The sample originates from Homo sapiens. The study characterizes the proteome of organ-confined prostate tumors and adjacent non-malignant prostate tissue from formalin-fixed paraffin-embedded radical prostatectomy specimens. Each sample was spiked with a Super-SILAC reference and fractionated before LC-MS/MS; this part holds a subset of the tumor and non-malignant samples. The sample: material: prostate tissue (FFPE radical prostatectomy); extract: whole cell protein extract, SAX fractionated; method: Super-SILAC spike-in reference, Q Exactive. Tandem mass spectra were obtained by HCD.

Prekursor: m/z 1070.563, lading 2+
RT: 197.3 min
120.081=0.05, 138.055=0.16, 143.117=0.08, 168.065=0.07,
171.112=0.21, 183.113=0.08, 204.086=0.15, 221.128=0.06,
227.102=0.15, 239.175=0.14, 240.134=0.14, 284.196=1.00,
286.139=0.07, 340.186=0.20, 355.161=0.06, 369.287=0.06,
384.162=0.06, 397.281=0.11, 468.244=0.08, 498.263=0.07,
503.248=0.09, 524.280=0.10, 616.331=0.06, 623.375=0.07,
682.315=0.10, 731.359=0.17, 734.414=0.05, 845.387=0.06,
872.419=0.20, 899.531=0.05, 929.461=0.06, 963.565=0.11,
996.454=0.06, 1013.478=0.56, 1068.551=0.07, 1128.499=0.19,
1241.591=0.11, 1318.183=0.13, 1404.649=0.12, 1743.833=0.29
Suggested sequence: GIILPELYLDPAYGQINHN (0.99)
Modifications: none; Monoisotopic mass: 2139.1001 Da; Intensity explained: 68%; Bonds covered: 10 of 18; From protein: Carnitine O-palmitoyltransferase 2, mitochondrial (CPT2, P23786); Protein's organism: Homo sapiens; Measured neutral mass: 2139.111 Da; Residues whose order the peaks leave open: G1-I2, P5-E6, P11-A12, Y13-I16, N17-N19
Fragment annotation: a2 at 143.117 | b2 at 171.112 | int. PE at 227.102 | b3 at 284.196 | int. LPE at 340.186 | a4 at 369.287 | y3 at 384.162 | b4 at 397.281 | int. PELY at 503.248 | int. PELYL at 616.331 | b6 at 623.375 | int. PELYLD at 731.359 | y7 at 845.387 | y15++ at 872.419 | y9-NH3 at 996.454 | y9 at 1013.478 | y10 at 1128.499 | y11 at 1241.591 | y12 at 1404.649 | y15 at 1743.833